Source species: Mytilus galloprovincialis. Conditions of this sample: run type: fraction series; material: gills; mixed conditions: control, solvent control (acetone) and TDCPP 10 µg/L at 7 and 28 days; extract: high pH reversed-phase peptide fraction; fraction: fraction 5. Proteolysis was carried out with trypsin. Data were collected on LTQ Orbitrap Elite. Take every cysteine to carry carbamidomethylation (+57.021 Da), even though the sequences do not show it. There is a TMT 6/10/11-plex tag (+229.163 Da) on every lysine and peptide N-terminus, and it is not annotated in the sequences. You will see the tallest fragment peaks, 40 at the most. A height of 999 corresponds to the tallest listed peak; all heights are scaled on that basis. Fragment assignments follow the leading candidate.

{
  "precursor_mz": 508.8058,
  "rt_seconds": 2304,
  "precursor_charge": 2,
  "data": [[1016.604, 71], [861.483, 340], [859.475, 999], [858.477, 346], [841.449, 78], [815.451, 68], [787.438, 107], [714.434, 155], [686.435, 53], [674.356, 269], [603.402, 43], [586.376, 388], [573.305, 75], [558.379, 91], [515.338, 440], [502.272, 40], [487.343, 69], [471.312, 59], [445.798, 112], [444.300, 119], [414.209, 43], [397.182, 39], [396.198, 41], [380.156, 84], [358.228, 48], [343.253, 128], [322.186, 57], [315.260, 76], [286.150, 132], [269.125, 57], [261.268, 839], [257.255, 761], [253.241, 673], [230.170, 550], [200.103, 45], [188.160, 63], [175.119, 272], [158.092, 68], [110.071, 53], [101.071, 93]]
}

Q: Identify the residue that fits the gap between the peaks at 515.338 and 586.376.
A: The step is 71.038; alanine (A) has residue mass 71.037 and matches it.

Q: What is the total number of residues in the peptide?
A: 7 residues in total.

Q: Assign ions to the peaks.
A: y1 +R 175.119 | y4 +AQQ 502.272 | y5 +A 573.305 | y6 +T 674.356 | b1 +L 343.253 | b2 +T 444.300 | b3 +A 515.338 | b4 +A 586.376 | b5 +Q 714.434 | y1-NH3 158.092 | y2-NH3 286.150 | y3-NH3 414.209 | a1 315.260 | a3 487.343 | a4 558.379 | a5 686.435 | prec 1016.604 | imm(Q) 101.071 | intact tag 230.170

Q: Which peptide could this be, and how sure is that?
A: {"LTAAQQR": "99%"}

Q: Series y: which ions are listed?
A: y1, y4, y5 and y6.

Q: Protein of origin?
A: Signal recognition particle subunit SRP72 (MGAL_10B050414, A0A8B6EM73), residues 57 to 63.

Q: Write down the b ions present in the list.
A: b1, b2, b3, b4 and b5.